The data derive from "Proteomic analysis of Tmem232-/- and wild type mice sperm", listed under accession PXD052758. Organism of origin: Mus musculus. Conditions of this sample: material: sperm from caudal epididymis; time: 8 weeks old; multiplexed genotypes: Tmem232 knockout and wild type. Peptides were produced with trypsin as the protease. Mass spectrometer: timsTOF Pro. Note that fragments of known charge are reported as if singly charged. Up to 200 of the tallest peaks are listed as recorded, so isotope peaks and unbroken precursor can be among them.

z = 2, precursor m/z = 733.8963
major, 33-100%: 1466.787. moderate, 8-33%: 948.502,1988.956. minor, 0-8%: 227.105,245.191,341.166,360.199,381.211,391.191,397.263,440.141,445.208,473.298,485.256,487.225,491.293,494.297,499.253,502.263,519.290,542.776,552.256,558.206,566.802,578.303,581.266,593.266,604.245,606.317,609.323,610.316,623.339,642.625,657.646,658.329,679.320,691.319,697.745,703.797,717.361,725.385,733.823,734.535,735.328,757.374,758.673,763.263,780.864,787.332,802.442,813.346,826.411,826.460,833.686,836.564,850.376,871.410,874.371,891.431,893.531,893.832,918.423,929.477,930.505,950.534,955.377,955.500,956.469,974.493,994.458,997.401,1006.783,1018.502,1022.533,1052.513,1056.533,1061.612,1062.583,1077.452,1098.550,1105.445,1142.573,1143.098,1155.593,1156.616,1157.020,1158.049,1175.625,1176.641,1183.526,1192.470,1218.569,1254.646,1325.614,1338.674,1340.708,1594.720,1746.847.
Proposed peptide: KYNLPIDELSFK
Confidence: almost certain
Calculated monoisotopic mass: 1465.7817 Da; Backbone bonds with an ion: 6 of 11; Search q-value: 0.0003; Source protein: Dynein, axonemal, heavy chain 6 (Dnah6, E9Q0B6); Residues: 3994-4005; Organism: Mus musculus; Measured neutral mass: 1465.778 Da
Interpreted peaks: 1466.787 is parent; 948.502 is y8; 502.263 is b4-17; 381.211 is y3; 494.297 is y4; 491.293 is a4; 1338.674 is y11; 725.385 is parent-17^2+; 519.290 is b4; 578.303 is b10-18^2+; 606.317 is y5-17; 623.339 is y5; 956.469 is b8-17; 1175.625 is y10; 1155.593 is b10-18